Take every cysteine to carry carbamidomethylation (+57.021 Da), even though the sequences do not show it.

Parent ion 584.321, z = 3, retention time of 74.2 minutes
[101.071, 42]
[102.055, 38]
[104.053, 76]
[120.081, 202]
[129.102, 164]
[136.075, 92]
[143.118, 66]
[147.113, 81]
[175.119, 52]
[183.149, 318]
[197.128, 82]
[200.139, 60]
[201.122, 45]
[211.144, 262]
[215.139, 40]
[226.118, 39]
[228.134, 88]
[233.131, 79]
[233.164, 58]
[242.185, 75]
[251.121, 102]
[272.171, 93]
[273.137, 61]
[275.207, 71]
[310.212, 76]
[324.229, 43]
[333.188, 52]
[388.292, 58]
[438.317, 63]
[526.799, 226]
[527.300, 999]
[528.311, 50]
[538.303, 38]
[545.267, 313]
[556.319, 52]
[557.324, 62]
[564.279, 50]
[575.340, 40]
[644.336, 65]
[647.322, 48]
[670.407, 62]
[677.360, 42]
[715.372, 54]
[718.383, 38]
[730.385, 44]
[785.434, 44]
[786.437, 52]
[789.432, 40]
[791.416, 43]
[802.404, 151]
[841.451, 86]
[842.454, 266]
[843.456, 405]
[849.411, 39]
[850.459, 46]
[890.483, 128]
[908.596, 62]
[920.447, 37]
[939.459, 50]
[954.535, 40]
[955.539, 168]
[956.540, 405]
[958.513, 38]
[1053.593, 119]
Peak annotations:
| m/z | ion |
|---|---|
| 175.119 | y1 |
| 200.139 | a2 |
| 228.134 | b2 |
| 273.137 | y5^2 |
| 333.188 | y3 |
| 545.267 | y5 |
| 644.336 | y6 |
| 715.372 | y7 |
| 802.404 | y8 |
ID: INPLIGNAGVSAVPDSAR, 0.90
Modified residues: none | Elemental formula: C75H127N23O25 | Backbone bonds with an ion: 7 of 17 | Observed mass: 1749.941 Da | Stretches of unproven order: I1-N2, P3-V10, P14-D15, S16-A17
Probably co-isolated: LPLGDINGIPR/2 at m/z 582.84, with b2 211.144, y2 272.171, b3 324.229, y5 556.319, y8 841.451, y9 954.535

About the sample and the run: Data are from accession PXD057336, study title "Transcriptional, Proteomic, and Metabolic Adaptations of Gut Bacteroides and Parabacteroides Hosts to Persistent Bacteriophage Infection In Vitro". The digesting enzyme was trypsin. The instrument in this experiment was Orbitrap Exploris 480; ions were fragmented by HCD.